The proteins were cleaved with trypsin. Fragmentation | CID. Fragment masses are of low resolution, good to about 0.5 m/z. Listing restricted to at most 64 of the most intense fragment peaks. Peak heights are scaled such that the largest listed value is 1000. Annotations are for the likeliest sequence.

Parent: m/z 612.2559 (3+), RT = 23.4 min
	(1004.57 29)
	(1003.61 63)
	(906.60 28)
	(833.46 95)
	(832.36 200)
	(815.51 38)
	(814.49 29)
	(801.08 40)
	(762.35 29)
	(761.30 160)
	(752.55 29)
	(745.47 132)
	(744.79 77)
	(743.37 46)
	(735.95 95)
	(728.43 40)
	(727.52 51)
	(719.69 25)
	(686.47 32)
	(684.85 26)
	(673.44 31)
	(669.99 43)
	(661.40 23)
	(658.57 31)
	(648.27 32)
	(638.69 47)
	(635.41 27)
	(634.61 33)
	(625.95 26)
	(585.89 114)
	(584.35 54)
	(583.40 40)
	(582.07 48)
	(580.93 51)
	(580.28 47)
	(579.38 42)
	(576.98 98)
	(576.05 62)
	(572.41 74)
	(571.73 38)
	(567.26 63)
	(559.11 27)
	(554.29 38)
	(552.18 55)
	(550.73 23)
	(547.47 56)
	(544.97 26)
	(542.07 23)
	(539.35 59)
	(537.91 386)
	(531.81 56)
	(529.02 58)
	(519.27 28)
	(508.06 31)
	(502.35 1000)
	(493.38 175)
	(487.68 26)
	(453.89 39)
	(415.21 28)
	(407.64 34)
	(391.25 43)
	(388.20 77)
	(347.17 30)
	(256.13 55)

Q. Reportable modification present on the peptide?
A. Yes, the peptide carries carbamidomethylation on C2.

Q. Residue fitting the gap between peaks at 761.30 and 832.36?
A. The spacing of 71.06 matches alanine (A), whose residue mass is 71.04.

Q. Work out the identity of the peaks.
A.
- y3 +SER, 391.25
- y9, 1003.61
- y9²⁺, 502.35
- y10²⁺ +A, 537.91
- b3 +GC(+57.02)E, 347.17
- b5 +PD, 559.11
- b7 +TT, 761.30
- b8 +A, 832.36
- y9-H2O²⁺, 493.38
- y14-H2O²⁺, 735.95
- b8+i, 833.46
- y9+i, 1004.57

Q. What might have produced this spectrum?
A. GC(+57.02)EPDTTAPSGQNESER
Assignment confidence: 0.99
Other possibilities: none found

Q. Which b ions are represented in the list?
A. b3, b5, b7 and b8.

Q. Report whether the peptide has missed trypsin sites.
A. None were missed.